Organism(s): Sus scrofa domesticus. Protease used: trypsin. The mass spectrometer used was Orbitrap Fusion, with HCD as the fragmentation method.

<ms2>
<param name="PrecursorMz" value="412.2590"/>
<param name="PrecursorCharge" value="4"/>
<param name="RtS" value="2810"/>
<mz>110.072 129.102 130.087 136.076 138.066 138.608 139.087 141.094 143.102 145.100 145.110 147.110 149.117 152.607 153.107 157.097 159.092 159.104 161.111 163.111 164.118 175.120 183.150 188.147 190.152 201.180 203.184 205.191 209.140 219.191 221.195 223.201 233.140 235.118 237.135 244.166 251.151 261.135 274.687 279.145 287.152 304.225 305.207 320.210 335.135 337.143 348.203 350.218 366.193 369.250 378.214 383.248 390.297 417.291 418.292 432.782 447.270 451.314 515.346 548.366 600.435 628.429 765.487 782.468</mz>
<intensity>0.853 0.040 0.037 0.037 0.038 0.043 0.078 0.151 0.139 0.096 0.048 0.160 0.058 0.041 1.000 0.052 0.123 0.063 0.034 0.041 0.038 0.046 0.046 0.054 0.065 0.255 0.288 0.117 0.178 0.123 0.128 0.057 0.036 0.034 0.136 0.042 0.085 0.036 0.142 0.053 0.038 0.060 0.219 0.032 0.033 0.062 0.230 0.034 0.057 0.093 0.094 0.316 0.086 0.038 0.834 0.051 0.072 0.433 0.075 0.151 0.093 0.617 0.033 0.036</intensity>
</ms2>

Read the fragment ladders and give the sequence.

With m/z 412.2590 and charge 4+, the precursor has a neutral mass of 1645.007 Da.

y ladder (C-terminus first), start = water + proton (19.018):
y1 451.314: +432.296 = K(+304.21)
y2 548.366: +97.052 = P
y4 782.468: +234.102 = maybe A + Y, or F + S, or H + P; order not shown
The last y ion falls 863.55 short of MH+, which corresponds to an unread stretch

b ladder, starting at 1.007 for a proton, read from the N-terminus:
b1 418.292: +417.285 = L/I with the terminal +304.21
b2 515.346: +97.054 = P
b3 628.429: +113.083 = L/I
b4 765.487: +137.058 = H

From b 765.487, y 782.468 and the neutral mass: 99.07 = V

The steps fix (itraq8)-LPLHV<gap 234.102>PK(itraq8), where a mass stands for residues that they leave open. L stands for leucine or isoleucine, which have the same mass.

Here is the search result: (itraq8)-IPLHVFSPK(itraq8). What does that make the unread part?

234.102 Da is FS, whose residues add up to 234.100.
The peptide's calculated mass is 1645.018 Da.

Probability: 99%
Assignments:
m/z 110.07: H immonium
m/z 209.14: int HV-CO
m/z 237.14: int HV
m/z 251.15: int LH
m/z 274.69: y2++
m/z 348.20: int PLH
m/z 350.22: int LHV
m/z 383.25: b4++
m/z 390.30: a1
m/z 418.29: b1
m/z 432.78: b5++
m/z 447.27: int PLHV
m/z 451.31: y1
m/z 515.35: b2
m/z 548.37: y2
m/z 600.44: a3
m/z 628.43: b3
m/z 765.49: b4
m/z 782.47: y4